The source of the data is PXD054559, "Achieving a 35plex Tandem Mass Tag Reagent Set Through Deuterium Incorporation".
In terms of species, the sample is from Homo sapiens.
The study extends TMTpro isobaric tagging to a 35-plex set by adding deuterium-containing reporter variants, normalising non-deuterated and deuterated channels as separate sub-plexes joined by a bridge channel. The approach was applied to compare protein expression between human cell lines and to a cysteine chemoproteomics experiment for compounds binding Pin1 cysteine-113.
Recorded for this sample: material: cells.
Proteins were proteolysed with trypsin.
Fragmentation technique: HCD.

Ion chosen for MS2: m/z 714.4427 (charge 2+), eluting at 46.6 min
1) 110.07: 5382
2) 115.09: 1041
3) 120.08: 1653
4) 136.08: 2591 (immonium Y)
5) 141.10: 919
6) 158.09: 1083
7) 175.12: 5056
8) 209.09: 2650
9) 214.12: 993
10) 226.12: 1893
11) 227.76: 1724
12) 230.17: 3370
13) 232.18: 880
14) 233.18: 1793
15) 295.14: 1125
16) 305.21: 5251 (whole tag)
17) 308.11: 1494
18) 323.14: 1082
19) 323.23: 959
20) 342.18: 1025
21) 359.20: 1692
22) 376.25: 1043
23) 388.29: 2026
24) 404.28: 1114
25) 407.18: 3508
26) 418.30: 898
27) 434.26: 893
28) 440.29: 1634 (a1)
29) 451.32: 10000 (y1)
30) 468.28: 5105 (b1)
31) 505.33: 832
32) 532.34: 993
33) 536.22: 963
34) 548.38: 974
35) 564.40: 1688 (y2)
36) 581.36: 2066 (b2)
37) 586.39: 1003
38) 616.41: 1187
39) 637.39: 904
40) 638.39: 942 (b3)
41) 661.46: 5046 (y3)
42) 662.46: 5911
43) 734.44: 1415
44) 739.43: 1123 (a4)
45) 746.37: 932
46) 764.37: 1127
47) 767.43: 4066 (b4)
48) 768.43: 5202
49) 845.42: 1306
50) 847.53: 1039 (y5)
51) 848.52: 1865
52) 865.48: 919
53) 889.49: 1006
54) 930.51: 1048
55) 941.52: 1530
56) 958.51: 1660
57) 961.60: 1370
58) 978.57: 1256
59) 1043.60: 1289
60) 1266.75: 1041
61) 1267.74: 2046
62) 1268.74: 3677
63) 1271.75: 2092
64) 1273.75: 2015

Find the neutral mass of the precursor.
It is 1426.871 Da, since (m/z − 1.00728) × 2 gives that value.

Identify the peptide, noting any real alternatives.
(tmtpro)-YLGEPIK(tmtpro)
Reliability: confident, 98%

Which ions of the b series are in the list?
b1, b2, b3 and b4.

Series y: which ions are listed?
y1, y2, y3 and y5.

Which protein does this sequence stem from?
Beta-galactosidase-1-like protein 2 (GLB1L2, Q8IW92), residues 402 to 408.

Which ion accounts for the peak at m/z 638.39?
For m/z 638.39, the assignment is b3: the first 3 residues (YLG), charge 1+.